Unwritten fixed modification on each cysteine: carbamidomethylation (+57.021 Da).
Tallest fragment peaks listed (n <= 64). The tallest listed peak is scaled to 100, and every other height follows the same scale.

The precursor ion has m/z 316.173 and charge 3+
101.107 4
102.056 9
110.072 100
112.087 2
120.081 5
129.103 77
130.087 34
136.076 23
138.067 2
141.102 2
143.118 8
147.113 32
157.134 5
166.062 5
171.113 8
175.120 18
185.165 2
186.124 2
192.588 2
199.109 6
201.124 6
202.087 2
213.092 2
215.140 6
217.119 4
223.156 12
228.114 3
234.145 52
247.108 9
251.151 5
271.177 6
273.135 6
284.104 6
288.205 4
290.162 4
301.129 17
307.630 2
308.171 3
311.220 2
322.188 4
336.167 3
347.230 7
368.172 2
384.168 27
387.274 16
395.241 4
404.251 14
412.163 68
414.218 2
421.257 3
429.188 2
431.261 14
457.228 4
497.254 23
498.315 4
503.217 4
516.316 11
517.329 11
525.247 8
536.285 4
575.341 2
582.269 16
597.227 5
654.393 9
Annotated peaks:
101.107 imm K
102.056 a1
110.072 imm H
129.103 y1-H2O
130.087 y1-NH3
136.076 imm Y
143.118 int IG-CO
147.113 y1
171.113 int IG
201.124 int LS
217.119 y2-NH3
223.156 int HI-CO
234.145 y2
251.151 int HI
273.135 int YH-CO
301.129 int YH
308.171 int HIG
347.230 y3
404.251 y4
412.163 b3-H2O
414.218 int YHI
421.257 int HIGL
525.247 b4-H2O
582.269 b5-H2O
654.393 y6
Likeliest peptide: EYHIGLSK - 99%
Elemental formula: C43H67N11O13; Calculated monoisotopic mass: 945.4920 Da; Share of listed intensity explained: 69%; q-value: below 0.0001; Protein match: Uridine phosphorylase (udp, A0A0B7GXK4); Residues: 11-18; Measured neutral mass: 945.497 Da

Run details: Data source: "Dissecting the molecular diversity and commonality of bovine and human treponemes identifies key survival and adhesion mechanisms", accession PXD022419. Proteins were proteolysed with trypsin. Run on Q Exactive.